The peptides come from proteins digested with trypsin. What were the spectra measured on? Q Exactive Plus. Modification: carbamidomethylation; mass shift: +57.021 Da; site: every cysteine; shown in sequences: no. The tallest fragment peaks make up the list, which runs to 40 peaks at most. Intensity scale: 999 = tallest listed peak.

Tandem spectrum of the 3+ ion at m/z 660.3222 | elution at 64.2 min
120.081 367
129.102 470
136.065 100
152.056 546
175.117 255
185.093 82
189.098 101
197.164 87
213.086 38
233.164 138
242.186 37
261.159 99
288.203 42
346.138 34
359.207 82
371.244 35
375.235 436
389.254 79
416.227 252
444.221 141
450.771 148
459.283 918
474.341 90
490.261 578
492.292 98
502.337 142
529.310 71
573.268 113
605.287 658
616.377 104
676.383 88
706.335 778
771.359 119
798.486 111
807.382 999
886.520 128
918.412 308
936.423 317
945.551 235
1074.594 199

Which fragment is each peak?
175.117 = y1 | 288.203 = y2 | 375.235 = y3 | 490.261 = y4 | 605.287 = y5 | 706.335 = y6 | 807.382 = y7 | 936.423 = y8 | 242.186 = b2 | 389.254 = b3 | 502.337 = b4 | 616.377 = b6 | 918.412 = y8-H2O | 371.244 = b3-H2O | 798.486 = b8-H3PO4 | 945.551 = b9-H3PO4 | 1074.594 = b10-H3PO4 | 474.341 = a4 | 233.164 = int. LF-CO | 261.159 = int. LF | 120.081 = F immonium

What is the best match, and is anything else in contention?
KLFIGGLS[+79.9663]FETTDDSLR, probability 99%

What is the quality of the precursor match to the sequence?
Theoretical m/z 660.3222; mass error -0.1 ppm.